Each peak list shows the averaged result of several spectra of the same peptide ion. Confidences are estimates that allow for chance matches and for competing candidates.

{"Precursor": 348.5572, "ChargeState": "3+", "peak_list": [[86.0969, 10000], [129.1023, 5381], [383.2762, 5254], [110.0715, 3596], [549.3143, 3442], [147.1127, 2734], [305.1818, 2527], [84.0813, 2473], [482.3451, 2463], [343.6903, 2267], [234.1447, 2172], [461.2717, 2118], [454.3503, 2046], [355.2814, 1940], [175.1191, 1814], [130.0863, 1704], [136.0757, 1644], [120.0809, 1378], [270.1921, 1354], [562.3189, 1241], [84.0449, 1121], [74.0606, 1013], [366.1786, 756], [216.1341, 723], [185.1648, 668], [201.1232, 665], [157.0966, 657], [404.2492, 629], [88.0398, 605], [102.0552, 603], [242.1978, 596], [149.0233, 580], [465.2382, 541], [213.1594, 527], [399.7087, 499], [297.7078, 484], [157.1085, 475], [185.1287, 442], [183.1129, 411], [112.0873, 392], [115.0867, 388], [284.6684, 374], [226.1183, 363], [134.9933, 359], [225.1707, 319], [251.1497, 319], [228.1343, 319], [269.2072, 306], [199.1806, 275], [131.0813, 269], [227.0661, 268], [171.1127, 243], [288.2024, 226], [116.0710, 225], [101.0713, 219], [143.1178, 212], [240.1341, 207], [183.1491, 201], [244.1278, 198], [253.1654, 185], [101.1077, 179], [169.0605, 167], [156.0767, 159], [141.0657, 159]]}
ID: RILVTGVASK
P(correct): 0.99
PTMs: none | Share of listed intensity explained: 67% | Bonds covered: 8 of 9 | Taxon: Escherichia coli | Order not fixed by the main ion series: R1-I2
What each peak is:
| m/z | ion |
|---|---|
| 74.0606 | y1 2+ |
| 84.0813 | imm. K-NH3 |
| 86.0969 | imm. L/I |
| 101.1077 | imm. K |
| 112.0873 | imm. R-NH3 |
| 129.1023 | y1-H2O |
| 130.0863 | y1-NH3 |
| 143.1178 | internal VA-CO |
| 147.1127 | y1 |
| 157.0966 | internal GV |
| 171.1127 | internal VA |
| 183.1129 | internal VT-H2O |
| 185.1648 | internal LV-CO |
| 201.1232 | internal VT |
| 213.1594 | internal LV |
| 216.1341 | y2-H2O |
| 228.1343 | internal GVA |
| 234.1447 | y2 |
| 242.1978 | a2 |
| 253.1654 | b2-NH3 |
| 270.1921 | b2 |
| 305.1818 | y3 |
| 355.2814 | a3 |
| 383.2762 | b3 |
| 404.2492 | y4 |
| 454.3503 | a4 |
| 461.2717 | y5 |
| 482.3451 | b4 |
| 562.3189 | y6 |

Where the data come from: Species: Escherichia coli. Fragmentation type: HCD.